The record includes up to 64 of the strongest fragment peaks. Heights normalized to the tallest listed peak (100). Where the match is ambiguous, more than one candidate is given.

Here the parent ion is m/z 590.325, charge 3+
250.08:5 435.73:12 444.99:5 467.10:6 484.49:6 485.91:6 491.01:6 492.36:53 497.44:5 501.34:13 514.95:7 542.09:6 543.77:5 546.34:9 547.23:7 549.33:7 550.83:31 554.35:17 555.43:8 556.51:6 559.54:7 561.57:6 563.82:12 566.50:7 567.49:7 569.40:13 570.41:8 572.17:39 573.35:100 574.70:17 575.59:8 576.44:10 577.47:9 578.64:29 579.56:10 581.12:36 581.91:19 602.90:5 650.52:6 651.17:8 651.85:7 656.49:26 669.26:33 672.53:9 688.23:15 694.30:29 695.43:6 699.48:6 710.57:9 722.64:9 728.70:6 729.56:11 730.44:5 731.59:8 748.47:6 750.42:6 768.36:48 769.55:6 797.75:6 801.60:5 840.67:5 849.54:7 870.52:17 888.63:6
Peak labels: b8-H2O^2+ at 435.73, y3 at 467.10, b9-H2O^2+ at 492.36, b9^2+ at 501.34, b10^2+ at 550.83, y4 at 554.35, y4 M+1 at 555.43, b12^2+ at 651.85, y5 at 669.26, y13-H2O^2+ at 722.64, y13^2+ at 731.59, y6-H2O at 750.42, y6 at 768.36, y6 M+1 at 769.55, b7 at 801.60, b8-H2O at 870.52, b8 at 888.63
Ranked matches:
* (cam)-LHPVILASIVDSYER: uncertain
* LH(cam)PVILASIVDSYER: outside chance
The site of the modification is ambiguous.
Observed mass: 1767.953 Da

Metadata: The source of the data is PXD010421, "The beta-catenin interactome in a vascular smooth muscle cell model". Organism: Rattus norvegicus. The proteins underwent trypsin digestion. The measurements used LTQ Orbitrap Elite as the mass spectrometer and CID for fragmentation. Fragment tolerance: 0.5 m/z.